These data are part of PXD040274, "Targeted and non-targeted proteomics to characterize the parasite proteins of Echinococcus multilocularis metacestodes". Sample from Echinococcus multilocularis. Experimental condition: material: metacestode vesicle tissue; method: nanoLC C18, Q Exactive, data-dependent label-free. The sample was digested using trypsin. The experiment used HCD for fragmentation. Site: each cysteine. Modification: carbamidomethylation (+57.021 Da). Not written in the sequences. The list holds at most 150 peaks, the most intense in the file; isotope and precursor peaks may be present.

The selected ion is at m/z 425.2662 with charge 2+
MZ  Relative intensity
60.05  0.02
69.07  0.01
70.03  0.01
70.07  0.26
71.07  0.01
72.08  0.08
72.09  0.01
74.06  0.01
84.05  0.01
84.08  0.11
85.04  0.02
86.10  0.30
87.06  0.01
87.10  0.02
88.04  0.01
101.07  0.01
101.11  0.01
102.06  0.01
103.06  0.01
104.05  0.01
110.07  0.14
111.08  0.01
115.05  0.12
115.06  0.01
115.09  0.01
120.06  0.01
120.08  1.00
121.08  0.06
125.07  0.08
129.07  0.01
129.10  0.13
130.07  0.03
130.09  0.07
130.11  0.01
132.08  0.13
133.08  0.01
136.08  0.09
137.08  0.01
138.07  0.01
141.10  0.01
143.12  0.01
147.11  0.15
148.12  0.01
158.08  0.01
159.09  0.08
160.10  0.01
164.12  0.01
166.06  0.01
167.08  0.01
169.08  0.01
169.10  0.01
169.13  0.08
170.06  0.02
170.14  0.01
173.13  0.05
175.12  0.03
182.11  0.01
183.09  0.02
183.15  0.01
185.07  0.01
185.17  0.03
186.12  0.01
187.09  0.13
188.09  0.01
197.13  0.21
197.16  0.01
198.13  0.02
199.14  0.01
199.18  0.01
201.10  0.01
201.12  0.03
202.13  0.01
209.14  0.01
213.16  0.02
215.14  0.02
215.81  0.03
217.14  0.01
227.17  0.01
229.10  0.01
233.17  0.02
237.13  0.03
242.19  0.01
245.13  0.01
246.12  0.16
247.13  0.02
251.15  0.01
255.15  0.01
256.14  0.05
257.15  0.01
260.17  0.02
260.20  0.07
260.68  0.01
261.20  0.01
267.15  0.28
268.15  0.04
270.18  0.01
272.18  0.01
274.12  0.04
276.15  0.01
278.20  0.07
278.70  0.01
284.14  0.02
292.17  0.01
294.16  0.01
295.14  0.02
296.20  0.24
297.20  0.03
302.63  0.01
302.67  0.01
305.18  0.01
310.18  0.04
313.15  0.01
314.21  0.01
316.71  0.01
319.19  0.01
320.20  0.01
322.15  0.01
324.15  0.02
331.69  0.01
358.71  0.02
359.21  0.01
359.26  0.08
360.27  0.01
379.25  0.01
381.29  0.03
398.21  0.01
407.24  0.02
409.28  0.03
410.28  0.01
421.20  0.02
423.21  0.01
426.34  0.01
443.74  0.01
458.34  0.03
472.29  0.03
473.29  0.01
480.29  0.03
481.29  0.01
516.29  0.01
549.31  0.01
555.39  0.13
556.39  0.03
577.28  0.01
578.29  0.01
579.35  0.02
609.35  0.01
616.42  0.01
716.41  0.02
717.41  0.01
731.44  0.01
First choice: FFPVVIK
Est. probability: 99%
Alternatives: -
PTMs: none
Elemental formula: C45H68N8O8
Calculated monoisotopic mass: 848.5160 Da
Share of listed intensity explained: 63%
Bond coverage: 5 of 6
Species: Echinococcus multilocularis
Observed mass: 848.518 Da
Annotation:
70.07	imm. P
71.07	imm. P M+1
72.08	imm. V
84.08	imm. K-17
86.10	imm. L/I
87.10	imm. L/I M+1
101.11	imm. K
120.08	imm. F
121.08	imm. F M+1
129.10	y1-18
130.09	y1-17
130.11	y1-18 M+1
147.11	y1
148.12	y1 M+1
169.13	internal-PV-28
170.14	internal-PV-28 M+1
185.17	internal-VI-28
197.13	internal-PV
198.13	internal-PV M+1
199.14	internal-VV
213.16	internal-VI
217.14	internal-FP-28
242.19	y2-18
245.13	internal-FP
260.20	y2
261.20	y2 M+1
267.15	a2
268.15	a2 M+1
278.20	y5^2
278.70	y5^2 M+1
295.14	b2
296.20	internal-PVV
297.20	internal-PVV M+1
359.26	y3
360.27	y3 M+1
409.28	internal-PVVI
410.28	internal-PVVI M+1
458.34	y4
555.39	y5
556.39	y5 M+1